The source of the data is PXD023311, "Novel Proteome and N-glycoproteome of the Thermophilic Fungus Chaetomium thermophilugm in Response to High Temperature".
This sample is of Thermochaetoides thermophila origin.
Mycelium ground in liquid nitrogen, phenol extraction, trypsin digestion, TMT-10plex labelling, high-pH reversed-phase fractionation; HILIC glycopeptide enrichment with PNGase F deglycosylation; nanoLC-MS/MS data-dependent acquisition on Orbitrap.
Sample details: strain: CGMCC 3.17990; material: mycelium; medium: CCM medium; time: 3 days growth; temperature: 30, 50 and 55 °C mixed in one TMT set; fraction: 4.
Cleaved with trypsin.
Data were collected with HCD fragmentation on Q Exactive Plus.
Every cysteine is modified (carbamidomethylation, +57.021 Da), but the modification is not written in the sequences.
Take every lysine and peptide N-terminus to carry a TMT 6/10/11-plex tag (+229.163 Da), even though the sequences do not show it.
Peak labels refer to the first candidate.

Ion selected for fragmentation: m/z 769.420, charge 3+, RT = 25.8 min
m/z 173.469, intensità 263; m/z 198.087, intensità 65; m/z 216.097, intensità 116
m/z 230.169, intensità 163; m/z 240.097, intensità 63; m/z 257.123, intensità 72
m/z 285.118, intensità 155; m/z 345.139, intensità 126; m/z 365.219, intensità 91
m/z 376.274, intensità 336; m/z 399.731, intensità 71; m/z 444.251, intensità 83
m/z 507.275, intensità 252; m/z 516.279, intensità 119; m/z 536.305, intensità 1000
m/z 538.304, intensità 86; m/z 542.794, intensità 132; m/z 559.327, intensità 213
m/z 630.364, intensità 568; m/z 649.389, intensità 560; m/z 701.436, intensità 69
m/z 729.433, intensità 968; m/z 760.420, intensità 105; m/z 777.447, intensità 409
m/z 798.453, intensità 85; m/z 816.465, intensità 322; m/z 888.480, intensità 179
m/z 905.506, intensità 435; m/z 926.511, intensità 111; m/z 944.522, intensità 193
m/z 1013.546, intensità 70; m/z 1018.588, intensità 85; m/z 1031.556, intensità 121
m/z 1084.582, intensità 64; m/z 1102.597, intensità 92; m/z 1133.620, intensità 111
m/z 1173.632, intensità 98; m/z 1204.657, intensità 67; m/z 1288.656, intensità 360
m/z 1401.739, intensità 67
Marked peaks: internal SQ-H2O (198.087), internal SQ (216.097), cleaved tag (230.169), internal QQ (257.123), internal SAAD (345.139), y1 (376.274), y2 (536.305), b3 (559.327), b4 (630.364), y3 (649.389), a5 (701.436), b5 (729.433), y4-NH3 (760.420), y4 (777.447), b6-H2O (798.453), b6 (816.465), y5-NH3 (888.480), y5 (905.506), b7-H2O (926.511), b7 (944.522), b8-H2O (1013.546), y6 (1018.588), b8 (1031.556), b9-H2O (1084.582), b9 (1102.597), y7 (1133.620), b10 (1173.632), y8 (1204.657), b11 (1288.656), b12 (1401.739)
Rank 1: SLEAVSQSAADIQQICK
Conf.: very high, 99%
Could also be: none close
Molecular formula: C92[13C]8H170N24[15N]2O33S
Matched intensity: 85%
Source protein: 60S ribosomal protein l9-like protein (CTHT_0009740, G0S0E5)
Neutral mass: 2305.238 Da
Specificity: one end was not made by the enzyme
Order taken from the database: S1-E3